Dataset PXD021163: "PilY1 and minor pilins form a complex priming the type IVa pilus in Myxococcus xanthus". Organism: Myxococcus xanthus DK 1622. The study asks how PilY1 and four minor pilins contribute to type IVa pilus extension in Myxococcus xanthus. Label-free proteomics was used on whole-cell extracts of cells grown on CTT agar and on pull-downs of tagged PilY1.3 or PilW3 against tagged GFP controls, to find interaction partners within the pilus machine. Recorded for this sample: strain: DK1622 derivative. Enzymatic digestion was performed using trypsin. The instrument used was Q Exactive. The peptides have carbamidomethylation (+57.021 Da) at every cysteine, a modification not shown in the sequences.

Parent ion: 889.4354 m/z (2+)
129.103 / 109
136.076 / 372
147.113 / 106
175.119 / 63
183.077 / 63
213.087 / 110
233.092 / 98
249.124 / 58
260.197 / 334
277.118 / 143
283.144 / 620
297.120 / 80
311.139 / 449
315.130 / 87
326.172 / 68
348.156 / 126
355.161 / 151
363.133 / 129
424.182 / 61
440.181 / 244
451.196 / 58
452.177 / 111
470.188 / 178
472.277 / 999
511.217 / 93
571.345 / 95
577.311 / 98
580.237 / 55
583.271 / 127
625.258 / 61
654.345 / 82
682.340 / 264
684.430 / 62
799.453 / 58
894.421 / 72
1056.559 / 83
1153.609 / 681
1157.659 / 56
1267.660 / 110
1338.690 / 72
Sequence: YFEANPGAEDLVPDLK (99%)
Modified residues: none
Monoisotopic mass: 1776.8570 Da
Precursor mass error: -0.4 ppm
Explained intensity: 84%
Bonds covered: 11 of 15
Source protein: Alginate export domain-containing protein (MXAN_5375, Q1D1E8)
Protein positions: 261-276
Measured neutral mass: 1776.856 Da
Fragment assignments: {"472.277": "y4", "1153.609": "y11", "283.144": "a2", "311.139": "b2", "136.076": "imm(Y)", "260.197": "y2", "440.181": "b3", "470.188": "PGAED internal", "355.161": "PGAE internal", "277.118": "FE internal", "583.271": "PGAEDL internal", "348.156": "FEA internal", "1267.660": "y12", "213.087": "PD internal", "129.103": "y1-H2O", "147.113": "y1", "577.311": "y11++", "571.345": "y5", "511.217": "b4", "315.130": "EAN internal", "1056.559": "y10", "297.120": "EAN-H2O internal", "1338.690": "y13", "326.172": "PDL internal", "684.430": "y6", "625.258": "b5", "799.453": "y7", "249.124": "FE-CO internal"}